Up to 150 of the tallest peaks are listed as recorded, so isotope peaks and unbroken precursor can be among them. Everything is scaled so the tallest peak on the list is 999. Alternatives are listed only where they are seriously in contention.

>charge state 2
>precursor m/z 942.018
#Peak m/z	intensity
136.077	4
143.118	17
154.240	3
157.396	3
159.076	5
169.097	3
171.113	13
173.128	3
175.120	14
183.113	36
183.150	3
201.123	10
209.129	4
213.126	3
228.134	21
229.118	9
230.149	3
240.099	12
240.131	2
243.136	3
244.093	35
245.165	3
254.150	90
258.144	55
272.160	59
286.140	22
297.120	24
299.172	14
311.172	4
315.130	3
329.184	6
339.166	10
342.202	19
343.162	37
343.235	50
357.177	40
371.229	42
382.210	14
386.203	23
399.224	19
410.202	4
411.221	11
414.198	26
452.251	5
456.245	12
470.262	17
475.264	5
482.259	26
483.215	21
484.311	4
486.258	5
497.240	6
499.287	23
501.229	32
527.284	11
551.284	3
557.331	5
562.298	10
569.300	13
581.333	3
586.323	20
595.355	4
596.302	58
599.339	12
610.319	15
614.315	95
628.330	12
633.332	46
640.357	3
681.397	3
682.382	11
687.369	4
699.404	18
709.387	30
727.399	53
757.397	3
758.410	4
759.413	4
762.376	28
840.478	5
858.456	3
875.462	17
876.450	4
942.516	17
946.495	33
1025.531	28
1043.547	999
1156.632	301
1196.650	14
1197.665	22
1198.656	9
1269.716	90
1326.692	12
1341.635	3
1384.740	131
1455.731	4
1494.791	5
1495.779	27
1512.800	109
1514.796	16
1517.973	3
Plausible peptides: {"ISAVQDIIPALEASTQAR": "near certain"}
Elemental formula: C81H139N23O28 | Explained intensity: 87% | Bond coverage: 14 of 17 | Order not fixed by the main ion series: I1-S2, T15-A17
Fragment matches: 143.118 int(AV-CO) | 159.076 int(SA) | 169.097 int(PA) | 171.113 int(AV) | 173.128 a2 | 175.120 y1 | 183.113 b2-H2O | 201.123 b2 | 228.134 int(VQ) | 229.118 int(DI) | 243.136 int(LE) | 244.093 int(QD) | 254.150 b3-H2O | 258.144 int(SAV) | 272.160 b3 | 299.172 int(AVQ) | 342.202 int(DII) | 343.162 int(VQD) | 343.235 a4 | 357.177 int(QDI) | 371.229 b4 | 386.203 int(SAVQ) | 411.221 int(PALE) | 414.198 int(AVQD) | 456.245 int(VQDI) | 470.262 int(QDII) | 475.264 y4 | 482.259 b5-NH3 | 499.287 b5 | 562.298 y5 | 586.323 a6 | 596.302 b6-H2O | 614.315 b6 | 633.332 y6 | 699.404 a7 | 709.387 b7-H2O | 727.399 b7 | 762.376 y7 | 840.478 b8 | 875.462 y8 | 946.495 y9 | 1025.531 y10-H2O | 1043.547 y10 | 1156.632 y11 | 1269.716 y12 | 1384.740 y13 | 1494.791 y14-H2O | 1495.779 y14-NH3 | 1512.800 y14

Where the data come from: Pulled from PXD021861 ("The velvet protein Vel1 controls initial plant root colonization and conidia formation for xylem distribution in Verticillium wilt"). The sample under study is from Verticillium dahliae JR2. Conditions of this sample: strain: JR2; material: mycelium; medium: potato dextrose medium; time: 72 h growth; extract: GFP-Trap affinity pull-down. The proteins underwent trypsin digestion. Instrument used: Q Exactive HF. These are deconvoluted peaks, so an ion of higher charge, the precursor included, can appear at its 1+ m/z.